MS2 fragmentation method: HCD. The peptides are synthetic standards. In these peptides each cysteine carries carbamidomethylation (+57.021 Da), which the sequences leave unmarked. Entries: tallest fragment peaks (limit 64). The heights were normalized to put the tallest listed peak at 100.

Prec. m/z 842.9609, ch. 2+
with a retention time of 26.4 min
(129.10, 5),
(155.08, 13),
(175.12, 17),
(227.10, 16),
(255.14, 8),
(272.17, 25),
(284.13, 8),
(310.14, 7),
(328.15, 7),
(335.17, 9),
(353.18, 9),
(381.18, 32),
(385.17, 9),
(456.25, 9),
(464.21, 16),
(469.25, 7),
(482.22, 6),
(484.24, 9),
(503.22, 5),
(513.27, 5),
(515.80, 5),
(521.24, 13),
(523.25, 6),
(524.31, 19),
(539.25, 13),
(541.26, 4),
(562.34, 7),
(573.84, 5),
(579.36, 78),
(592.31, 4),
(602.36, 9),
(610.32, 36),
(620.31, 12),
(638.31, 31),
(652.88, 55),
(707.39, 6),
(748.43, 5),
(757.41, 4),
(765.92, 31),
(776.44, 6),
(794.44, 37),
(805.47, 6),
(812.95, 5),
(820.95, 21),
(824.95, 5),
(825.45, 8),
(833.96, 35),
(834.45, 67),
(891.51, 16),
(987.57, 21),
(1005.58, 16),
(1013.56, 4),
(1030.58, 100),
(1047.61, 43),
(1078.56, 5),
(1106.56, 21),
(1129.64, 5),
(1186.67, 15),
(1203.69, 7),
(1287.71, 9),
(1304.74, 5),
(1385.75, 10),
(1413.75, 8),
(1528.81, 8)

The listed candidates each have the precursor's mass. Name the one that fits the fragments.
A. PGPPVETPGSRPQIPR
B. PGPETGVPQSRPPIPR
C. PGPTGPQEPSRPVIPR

B: PGPETGVPQSRPPIPR. Tally of matched b and y ions: 7 for A, 18 for B and 8 for C.

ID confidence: confident
Peak labels: 155.08 is b2; 175.12 is y1; 227.10 is int(PE); 255.14 is y2-NH3; 272.17 is y2; 284.13 is int(GPE); 310.14 is int(PET-H2O); 328.15 is int(PET); 353.18 is a4; 381.18 is b4; 385.17 is int(GPET); 464.21 is b5-H2O; 469.25 is int(PQSR); 482.22 is b5; 484.24 is int(PETGV); 515.80 is y9-NH3^2; 521.24 is b6-H2O; 524.31 is y9^2; 539.25 is b6; 562.34 is y5-NH3; 573.84 is y10^2; 579.36 is y5; 610.32 is a7; 620.31 is b7-H2O; 638.31 is b7; 652.88 is y12^2; 757.41 is y14-NH3^2; 765.92 is y14^2; 794.44 is y15^2; 805.47 is y7-NH3; 833.96 is p-H2O^2; 834.45 is p-NH3^2; 1030.58 is y9-NH3; 1047.61 is y9; 1078.56 is a11; 1106.56 is b11; 1129.64 is y10-NH3; 1186.67 is y11-NH3; 1203.69 is y11; 1287.71 is y12-NH3; 1304.74 is y12; 1385.75 is a14; 1413.75 is b14